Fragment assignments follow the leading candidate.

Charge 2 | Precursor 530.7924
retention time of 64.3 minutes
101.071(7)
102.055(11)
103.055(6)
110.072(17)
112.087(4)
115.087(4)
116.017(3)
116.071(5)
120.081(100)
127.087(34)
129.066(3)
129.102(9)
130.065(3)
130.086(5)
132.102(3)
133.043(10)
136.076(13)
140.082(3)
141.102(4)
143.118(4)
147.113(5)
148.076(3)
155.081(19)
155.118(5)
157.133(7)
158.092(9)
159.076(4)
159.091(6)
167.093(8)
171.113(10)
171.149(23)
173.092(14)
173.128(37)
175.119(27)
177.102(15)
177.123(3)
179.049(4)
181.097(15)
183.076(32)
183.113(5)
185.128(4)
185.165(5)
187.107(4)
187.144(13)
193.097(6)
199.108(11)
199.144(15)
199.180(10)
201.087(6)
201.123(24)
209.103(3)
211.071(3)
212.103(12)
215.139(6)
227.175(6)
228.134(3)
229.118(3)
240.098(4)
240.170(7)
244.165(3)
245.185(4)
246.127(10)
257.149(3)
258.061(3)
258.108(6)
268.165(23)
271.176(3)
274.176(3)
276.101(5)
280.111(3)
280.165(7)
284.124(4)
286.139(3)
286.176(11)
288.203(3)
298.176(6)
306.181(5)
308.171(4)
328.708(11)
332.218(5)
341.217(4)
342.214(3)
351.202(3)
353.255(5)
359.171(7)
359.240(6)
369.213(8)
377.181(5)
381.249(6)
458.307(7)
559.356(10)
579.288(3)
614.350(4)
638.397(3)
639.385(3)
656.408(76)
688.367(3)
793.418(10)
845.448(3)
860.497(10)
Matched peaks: a1 (102.055) | imm. R-NH3 (112.087) | imm. F (120.081) | y1-NH3 (158.092) | a2 (173.092) | y1 (175.119) | b2-H2O (183.076) | b2 (201.087) | b3-H2O (240.098) | b3 (258.108) | y2-NH3 (271.176) | int(PTV-H2O) (280.165) | y2 (288.203) | int(PTV) (298.176) | y6++ (328.708) | y3-NH3 (342.214) | y3 (359.240) | int(PTVA) (369.213) | y4 (458.307) | y5 (559.356) | y6-H2O (638.397) | y6-NH3 (639.385) | y6 (656.408) | y8 (860.497)
Peptide matches:
1) EAGFPTVALR (99%)
Calculated monoisotopic mass: 1059.5713 Da; Error: -1.0 ppm; Matched intensity: 39%; Bond coverage: 8 of 9; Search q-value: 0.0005; Order not shown by the fragments: E1-A2

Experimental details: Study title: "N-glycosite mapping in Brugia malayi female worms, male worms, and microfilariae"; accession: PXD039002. Taxonomy: Brugia malayi. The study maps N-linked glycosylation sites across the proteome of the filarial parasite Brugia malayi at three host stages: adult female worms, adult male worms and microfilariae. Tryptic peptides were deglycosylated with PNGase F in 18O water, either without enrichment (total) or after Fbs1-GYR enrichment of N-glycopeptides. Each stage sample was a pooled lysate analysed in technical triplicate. Conditions of this sample: material: microfilariae; time: microfilariae; treatment: PNGase F deglycosylation in 18O water; extract: total tryptic peptides (no enrichment). Protein digestion was performed with trypsin. The measurements used Q Exactive as the mass spectrometer and HCD for fragmentation.